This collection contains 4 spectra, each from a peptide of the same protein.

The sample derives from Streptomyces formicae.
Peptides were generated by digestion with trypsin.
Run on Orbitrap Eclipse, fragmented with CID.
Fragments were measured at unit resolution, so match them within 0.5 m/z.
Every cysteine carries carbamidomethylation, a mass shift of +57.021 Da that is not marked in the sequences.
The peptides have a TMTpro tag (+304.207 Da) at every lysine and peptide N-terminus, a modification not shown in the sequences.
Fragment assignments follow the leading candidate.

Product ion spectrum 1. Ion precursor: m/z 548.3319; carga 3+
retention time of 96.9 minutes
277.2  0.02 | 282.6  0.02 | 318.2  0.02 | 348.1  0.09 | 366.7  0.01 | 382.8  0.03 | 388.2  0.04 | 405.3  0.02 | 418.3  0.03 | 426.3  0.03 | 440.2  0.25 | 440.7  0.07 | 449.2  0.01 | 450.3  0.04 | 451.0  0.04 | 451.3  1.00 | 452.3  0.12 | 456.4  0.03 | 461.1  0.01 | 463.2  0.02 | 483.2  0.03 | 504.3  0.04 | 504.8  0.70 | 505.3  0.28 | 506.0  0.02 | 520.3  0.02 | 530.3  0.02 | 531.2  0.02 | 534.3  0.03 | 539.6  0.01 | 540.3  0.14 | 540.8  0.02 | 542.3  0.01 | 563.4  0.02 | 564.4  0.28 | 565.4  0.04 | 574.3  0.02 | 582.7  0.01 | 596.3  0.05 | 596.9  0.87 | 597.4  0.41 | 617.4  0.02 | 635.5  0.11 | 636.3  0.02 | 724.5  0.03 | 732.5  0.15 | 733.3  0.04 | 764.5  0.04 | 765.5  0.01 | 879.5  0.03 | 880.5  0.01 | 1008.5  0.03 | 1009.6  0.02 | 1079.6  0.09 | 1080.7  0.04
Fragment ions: y1 +K = 451.3, y2 +L = 564.4, y3 +A = 635.5, y4 +E = 764.5, y4^2 = 382.8, y5^2 +F = 456.4, b1 +L = 418.3, b3 +QW = 732.5, b4 +F = 879.5, b4^2 = 440.2, b5 +E = 1008.5, b5^2 = 504.8, b6 +A = 1079.6, b7^2 +L = 596.9, b6^2 or y6-18^2 = 540.3, y1 isotope = 452.3, y2 isotope = 565.4, y3 isotope = 636.3, b3 isotope = 733.3, y4 isotope = 765.5, b4 isotope = 880.5, b5 isotope = 1009.6
Assignment: LQWFEALK
Match confidence: near certain, 99%

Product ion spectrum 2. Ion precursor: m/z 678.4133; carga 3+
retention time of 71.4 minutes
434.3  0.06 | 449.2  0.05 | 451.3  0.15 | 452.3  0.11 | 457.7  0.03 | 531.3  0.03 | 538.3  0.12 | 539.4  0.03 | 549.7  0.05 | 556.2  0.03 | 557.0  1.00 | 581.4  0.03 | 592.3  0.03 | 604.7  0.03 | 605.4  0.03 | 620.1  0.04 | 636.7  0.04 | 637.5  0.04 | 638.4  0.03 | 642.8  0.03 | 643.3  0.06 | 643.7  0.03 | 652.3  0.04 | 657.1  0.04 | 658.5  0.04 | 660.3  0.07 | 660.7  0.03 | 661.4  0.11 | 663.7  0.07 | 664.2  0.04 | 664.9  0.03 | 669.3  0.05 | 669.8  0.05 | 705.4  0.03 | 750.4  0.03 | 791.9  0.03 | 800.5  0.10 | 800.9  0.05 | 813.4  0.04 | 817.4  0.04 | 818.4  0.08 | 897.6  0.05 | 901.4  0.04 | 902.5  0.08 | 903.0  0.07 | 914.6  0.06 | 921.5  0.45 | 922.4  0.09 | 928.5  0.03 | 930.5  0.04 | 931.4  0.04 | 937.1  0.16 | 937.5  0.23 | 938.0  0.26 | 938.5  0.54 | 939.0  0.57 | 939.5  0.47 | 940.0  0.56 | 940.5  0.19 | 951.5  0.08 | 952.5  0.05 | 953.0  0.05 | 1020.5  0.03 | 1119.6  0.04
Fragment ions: y1 +K = 451.3, y3 +PL = 661.4, y5 +PR = 914.6, y7^2 +VV = 557.0, y12^2 = 800.5, b3 +ETG = 592.3, b4 +L = 705.4, b6 +TD = 921.5, b7 +V = 1020.5, b8 +V = 1119.6, y5-17 = 897.6, b6 isotope = 922.4
Assignment: ETGLTDVVPRPLK
Match confidence: near certain, 99%

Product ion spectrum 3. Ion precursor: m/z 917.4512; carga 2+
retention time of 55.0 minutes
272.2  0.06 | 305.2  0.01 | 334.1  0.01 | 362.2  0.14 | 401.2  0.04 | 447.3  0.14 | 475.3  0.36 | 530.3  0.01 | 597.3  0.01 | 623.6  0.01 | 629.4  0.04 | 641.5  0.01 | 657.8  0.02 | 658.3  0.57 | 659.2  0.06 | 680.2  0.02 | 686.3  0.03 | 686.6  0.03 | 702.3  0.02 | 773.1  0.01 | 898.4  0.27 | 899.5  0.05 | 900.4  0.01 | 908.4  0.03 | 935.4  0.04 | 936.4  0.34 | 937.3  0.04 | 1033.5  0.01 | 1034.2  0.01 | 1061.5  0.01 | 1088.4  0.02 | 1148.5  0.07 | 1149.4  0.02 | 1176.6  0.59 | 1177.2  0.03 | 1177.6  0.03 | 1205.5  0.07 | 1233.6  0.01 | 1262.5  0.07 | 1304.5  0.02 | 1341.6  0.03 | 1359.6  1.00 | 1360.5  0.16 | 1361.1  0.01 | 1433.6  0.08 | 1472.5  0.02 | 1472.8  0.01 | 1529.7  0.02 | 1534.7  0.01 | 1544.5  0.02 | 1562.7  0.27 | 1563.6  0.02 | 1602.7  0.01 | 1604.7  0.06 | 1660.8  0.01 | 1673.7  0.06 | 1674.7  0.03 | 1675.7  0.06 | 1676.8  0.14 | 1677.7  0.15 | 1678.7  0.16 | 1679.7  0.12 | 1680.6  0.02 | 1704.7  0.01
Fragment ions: y2 +PR = 272.2, y3 +E = 401.2, y6 +GAE = 658.3, y8 +YD = 936.4, y10 +PD = 1148.5, y11 +G = 1205.5, y12 +G = 1262.5, y13 +P = 1359.6, b1 +G = 362.2, b2 +L = 475.3, b4 +PG = 629.4, b5 +G = 686.3, b7 +PD = 898.4, b8 +Y = 1061.5, b9 +D = 1176.6, b10 +G = 1233.6, b12 +AE = 1433.6, b13 +E = 1562.7, y13-18 = 1341.6, a2 = 447.3, precursor-18^2 = 908.4, y6 isotope = 659.2, b7 isotope = 899.5, y8 isotope = 937.3, y10 isotope = 1149.4, y13 isotope = 1360.5, b13 isotope = 1563.6
Assignment: GLPGGPDYDGAEEPR
Match confidence: near certain, 99%

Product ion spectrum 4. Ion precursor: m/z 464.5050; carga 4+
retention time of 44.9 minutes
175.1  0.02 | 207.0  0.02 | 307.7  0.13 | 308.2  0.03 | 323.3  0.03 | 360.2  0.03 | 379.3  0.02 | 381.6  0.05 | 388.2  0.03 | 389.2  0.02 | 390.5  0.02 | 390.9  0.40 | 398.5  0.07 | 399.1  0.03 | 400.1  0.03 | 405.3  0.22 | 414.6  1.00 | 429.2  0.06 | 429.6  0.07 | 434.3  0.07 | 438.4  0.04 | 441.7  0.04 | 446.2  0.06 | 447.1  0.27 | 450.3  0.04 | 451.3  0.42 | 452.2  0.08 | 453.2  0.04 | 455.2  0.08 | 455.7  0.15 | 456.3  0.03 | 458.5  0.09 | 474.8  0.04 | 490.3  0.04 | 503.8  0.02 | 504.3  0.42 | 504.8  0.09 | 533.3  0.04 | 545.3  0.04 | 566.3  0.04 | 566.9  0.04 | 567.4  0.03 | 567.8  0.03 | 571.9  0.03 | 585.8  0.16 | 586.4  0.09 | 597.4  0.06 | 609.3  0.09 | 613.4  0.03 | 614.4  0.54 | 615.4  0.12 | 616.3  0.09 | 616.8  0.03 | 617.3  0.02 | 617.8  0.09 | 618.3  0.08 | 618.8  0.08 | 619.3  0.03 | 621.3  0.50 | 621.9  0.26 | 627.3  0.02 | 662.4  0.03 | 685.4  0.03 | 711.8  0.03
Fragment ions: y1 +K = 451.3, y2 +Y = 614.4, y2^2 = 307.7, y3 +A = 685.4, b2 +EV = 533.3, b3 +E = 662.4, b6^2 +HAH = 504.3, b7^2 +Y = 585.8, b7^3 = 390.9, b8^2 +A = 621.3, b8^3 = 414.6, y1 isotope = 452.2, y2 isotope = 615.4
Assignment: EVEHAHYAYK
Match confidence: near certain, 99%

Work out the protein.
Exodeoxyribonuclease III (KY5_6655, A0A291QJP9).

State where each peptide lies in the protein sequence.
GLPGGPDYDGAEEPR (79-93), EVEHAHYAYK (114-123), LQWFEALK (124-131), ETGLTDVVPRPLK (184-196).

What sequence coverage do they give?
Coverage 18% (46/259 residues).